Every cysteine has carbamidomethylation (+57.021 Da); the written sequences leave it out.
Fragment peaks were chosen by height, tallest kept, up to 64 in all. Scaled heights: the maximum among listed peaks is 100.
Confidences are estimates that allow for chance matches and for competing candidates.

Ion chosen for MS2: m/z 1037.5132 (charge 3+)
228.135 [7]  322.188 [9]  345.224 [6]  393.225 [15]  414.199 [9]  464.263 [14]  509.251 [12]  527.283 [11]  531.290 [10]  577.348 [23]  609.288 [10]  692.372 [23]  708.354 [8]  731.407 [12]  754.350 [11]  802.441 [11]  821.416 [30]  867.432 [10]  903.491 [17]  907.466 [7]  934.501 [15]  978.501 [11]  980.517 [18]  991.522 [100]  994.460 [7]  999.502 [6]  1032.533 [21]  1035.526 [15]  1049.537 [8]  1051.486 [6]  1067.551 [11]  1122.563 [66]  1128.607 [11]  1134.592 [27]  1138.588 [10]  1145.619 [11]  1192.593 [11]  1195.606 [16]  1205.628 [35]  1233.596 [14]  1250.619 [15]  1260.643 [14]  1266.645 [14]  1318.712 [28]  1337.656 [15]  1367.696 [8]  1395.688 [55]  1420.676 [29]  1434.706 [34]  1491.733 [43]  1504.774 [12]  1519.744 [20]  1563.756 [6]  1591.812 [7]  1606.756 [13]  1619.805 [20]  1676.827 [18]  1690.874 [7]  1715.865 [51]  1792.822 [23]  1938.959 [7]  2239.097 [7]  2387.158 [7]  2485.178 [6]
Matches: {"ADLNLVGSHAGVAIGEDGPSQMGLEDLAAFR": "almost certain"}
Error: +1.3 ppm | Backbone bonds with an ion: 23 of 30 | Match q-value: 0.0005 | Protein match: Transketolase 2 (tktB, A0ABY3YVY9) | Protein positions: 407-437 | Organism: Streptomyces rimosus | Precursor neutral mass: 3109.518 Da
Matched peaks:
322.188,y2+
393.225,y3+
464.263,y4+
577.348,y5+
692.372,y6+
821.416,y7+
934.501,y8+
991.522,y9+
1122.563,y10+
1250.619,y11+
1337.656,y12+
1434.706,y13+
1491.733,y14+
1606.756,y15+
1792.822,y17+
2485.178,y25+
414.199,b4+
527.283,b5+
907.466,b9+
978.501,b10+
1035.526,b11+
1134.592,b12+
1205.628,b13+
1318.712,b14+
1504.774,b16+
1619.805,b17+
1676.827,b18+
1233.596,y11-NH3+
1591.812,a17+
228.135,internal LN

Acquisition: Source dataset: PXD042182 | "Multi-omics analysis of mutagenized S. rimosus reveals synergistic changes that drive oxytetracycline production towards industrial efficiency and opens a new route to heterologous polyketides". The biological source of the sample is Streptomyces rimosus subsp. rimosus. Sample conditions: material: cells. The protein sample was treated with trypsin for digestion. Measured on Q Exactive HF. These are deconvoluted peaks, so an ion of higher charge, the precursor included, can appear at its 1+ m/z.